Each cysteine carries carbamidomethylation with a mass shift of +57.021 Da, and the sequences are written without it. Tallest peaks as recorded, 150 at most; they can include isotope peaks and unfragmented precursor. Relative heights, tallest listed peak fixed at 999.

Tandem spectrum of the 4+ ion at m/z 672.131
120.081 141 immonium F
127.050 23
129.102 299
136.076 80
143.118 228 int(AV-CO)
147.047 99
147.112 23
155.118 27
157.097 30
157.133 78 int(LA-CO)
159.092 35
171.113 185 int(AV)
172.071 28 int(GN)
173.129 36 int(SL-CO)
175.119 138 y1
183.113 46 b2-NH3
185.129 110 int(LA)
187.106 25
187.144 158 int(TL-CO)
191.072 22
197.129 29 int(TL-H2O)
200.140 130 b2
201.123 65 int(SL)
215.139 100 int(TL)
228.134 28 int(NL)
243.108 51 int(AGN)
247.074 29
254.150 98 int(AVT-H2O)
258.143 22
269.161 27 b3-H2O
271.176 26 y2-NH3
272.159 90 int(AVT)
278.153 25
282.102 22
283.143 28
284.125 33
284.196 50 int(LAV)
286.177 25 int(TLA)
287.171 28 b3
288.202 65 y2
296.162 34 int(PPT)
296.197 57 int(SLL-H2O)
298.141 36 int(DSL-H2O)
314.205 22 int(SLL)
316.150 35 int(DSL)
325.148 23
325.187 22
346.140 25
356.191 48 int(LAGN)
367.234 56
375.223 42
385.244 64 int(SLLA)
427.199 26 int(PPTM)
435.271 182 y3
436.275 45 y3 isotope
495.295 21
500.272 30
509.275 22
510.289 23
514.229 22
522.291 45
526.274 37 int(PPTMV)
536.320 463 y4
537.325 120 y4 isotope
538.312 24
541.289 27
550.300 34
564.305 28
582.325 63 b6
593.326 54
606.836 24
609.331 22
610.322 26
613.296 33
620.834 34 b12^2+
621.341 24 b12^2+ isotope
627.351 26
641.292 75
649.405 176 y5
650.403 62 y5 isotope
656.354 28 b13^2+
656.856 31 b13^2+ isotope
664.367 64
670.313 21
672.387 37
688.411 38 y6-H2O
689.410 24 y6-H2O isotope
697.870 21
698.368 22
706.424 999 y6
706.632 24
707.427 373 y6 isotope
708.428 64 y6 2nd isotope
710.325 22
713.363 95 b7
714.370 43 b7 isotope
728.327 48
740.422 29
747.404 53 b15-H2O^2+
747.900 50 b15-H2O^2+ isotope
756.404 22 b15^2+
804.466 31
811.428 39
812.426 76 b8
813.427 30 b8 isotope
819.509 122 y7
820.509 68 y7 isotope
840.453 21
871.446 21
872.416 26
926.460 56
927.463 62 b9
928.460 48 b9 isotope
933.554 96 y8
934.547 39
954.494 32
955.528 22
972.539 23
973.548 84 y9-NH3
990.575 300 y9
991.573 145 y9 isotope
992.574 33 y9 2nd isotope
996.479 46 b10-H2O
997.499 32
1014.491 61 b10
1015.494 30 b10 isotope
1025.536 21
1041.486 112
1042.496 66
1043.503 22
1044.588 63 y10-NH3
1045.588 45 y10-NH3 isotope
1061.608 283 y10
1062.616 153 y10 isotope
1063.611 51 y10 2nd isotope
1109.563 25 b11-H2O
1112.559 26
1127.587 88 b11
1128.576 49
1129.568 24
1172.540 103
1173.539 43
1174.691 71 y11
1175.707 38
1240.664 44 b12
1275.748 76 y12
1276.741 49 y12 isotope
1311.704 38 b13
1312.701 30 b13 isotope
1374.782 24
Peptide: AKSPPTMVDSLLAVTLAGNLGLTFLR
Match confidence: almost certain, 99%
Intensity explained: 74% | Backbone bonds with an ion: 22 of 25 | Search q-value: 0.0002 | Source protein: N-acetylmuramoyl-L-alanine amidase (PGLYRP2, Q96PD5) | Neutral mass: 2684.495 Da

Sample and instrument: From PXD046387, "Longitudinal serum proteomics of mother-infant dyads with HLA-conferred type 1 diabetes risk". Organism(s): Homo sapiens. Recorded for this sample: material: serum; clinical group: HLA-conferred type 1 diabetes risk; time: time of delivery. Digest: trypsin. Instrument: Q Exactive HF (fragmentation by HCD).